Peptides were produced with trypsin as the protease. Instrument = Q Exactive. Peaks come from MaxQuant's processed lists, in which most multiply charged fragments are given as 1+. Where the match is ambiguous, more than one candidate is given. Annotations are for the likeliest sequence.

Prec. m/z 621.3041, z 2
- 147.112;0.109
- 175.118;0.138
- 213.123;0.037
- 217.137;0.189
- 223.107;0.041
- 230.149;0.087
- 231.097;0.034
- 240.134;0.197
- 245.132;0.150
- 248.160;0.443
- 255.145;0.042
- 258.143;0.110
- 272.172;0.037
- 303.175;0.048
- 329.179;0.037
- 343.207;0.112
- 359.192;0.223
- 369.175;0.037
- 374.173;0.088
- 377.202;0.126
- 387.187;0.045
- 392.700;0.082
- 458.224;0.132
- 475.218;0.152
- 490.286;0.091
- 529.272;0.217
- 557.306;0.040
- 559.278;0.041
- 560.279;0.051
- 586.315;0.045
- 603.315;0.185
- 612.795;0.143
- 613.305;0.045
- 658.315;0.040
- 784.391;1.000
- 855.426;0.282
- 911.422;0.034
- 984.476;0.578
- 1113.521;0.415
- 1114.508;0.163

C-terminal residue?
The residue is arginine (R).

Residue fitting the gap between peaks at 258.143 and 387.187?
The separation is 129.044, consistent with glutamate (E) at residue mass 129.043.

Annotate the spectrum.
175.118 y_1; 230.149 a_2; 240.134 b_2-18; 255.145 y_2-17; 258.143 b_2; 272.172 y_2; 343.207 y_3; 359.192 a_3; 369.175 b_3-18; 387.187 b_3; 392.700 y_7(2+); 458.224 b_4; 559.278 y_5; 612.795 precursor-17(2+); 784.391 y_7; 855.426 y_8; 984.476 y_9; 1113.521 y_10

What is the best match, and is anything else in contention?
KEEAPQSEAPR (confidence 0.90)